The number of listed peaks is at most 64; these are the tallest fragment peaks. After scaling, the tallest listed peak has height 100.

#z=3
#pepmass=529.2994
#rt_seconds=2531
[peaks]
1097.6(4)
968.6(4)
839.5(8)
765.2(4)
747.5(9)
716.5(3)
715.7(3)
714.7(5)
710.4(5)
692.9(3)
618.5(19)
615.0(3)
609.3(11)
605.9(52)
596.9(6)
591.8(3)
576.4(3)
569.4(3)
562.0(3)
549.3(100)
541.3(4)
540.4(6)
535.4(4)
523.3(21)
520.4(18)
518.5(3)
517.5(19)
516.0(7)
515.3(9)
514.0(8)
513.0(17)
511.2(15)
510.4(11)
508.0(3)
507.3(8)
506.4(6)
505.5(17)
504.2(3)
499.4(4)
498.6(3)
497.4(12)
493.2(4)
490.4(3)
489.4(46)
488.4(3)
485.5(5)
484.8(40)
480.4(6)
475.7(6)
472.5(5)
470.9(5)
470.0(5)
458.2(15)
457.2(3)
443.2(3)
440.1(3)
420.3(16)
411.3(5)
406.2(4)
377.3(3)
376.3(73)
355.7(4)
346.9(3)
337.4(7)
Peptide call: [TMT6plex]-HLETEEELK[TMT6plex]
Confidence: confident, 99%
Modifications: a TMT 6/10/11-plex tag on the N-terminus and a TMT 6/10/11-plex tag on K9 | Calculated monoisotopic mass: 1584.8765 Da | Error: -0.1 ppm | Share of listed intensity explained: 59% | Bonds covered: 7 of 8 | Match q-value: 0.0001 | Protein match: Centromere-associated protein E (CENPE, Q02224) | Residues: 1472-1480 | Species: Homo sapiens | Observed mass: 1584.876 Da
Peak identities:
355.7  b4(2+)
376.3  y1
377.3  y1 iso1
420.3  b5(2+)
480.4  b2
484.8  b6(2+)
489.4  y2
490.4  y2 iso1
523.3  precursor-H2O(3+)
549.3  b7(2+)
605.9  b8(2+)
609.3  b3
618.5  y3
710.4  b4
747.5  y4
839.5  b5
968.6  b6
1097.6  b7

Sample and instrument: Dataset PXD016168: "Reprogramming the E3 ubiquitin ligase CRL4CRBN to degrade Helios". Sampled organism(s): Homo sapiens. The sample: run type: fraction series; strain: Jurkat; material: cells; health: T-cell acute lymphoblastic leukemia cell line; time: 4 hours; tmt channels: vehicle (DMSO) x3, ALV1 1 µM, ALV2 1 µM; fraction: 14. Digestion protease: trypsin. MS instrument: Orbitrap Fusion Lumos | fragmentation: CID. Expect fragment mass errors of up to 0.5 m/z.